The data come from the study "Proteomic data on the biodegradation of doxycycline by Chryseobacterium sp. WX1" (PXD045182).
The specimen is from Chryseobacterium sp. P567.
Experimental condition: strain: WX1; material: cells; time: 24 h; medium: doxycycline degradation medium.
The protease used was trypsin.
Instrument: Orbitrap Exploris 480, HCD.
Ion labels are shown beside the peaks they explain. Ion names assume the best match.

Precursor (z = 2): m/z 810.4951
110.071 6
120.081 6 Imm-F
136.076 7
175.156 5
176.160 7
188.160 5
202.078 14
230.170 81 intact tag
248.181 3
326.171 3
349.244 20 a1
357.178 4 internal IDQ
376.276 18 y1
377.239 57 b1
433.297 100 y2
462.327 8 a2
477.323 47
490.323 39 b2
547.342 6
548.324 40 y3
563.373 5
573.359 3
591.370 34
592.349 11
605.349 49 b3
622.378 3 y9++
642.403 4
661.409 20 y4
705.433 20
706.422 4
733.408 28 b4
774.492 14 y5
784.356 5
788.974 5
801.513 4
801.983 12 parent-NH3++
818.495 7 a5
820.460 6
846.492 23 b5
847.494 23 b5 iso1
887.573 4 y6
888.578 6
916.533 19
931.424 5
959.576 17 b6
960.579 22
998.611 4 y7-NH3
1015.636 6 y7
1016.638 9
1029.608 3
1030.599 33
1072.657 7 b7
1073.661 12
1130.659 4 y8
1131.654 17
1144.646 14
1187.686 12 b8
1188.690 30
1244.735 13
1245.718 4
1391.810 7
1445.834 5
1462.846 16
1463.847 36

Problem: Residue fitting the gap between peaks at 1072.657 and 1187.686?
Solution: Peak-to-peak difference 115.029; matches asparagine (N) with deamidation, residue mass 115.027.

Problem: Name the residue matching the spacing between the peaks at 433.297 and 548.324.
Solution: The spacing of 115.027 matches asparagine (N) with deamidation, whose residue mass is 115.027.

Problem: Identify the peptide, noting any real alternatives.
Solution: [+229.1629]-FIDQIILN[+0.9840]GK[+229.1629]
Chance of being right: 99%

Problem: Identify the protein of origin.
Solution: Gliding motility protein GldB (EU348_04440, A0A411DJD2, Chryseobacterium indologenes), residues 216 to 225; number of other genes with the same peptide: 1.

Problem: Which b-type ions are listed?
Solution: b1, b2, b3, b4, b5, b6, b7 and b8.

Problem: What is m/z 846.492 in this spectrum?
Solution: Ion: b5. m/z: 846.492. Corresponds to the first 5 residues (FIDQI), charge 1+.

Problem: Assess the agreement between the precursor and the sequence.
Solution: Theoretical m/z 810.4923; mass error +3.5 ppm.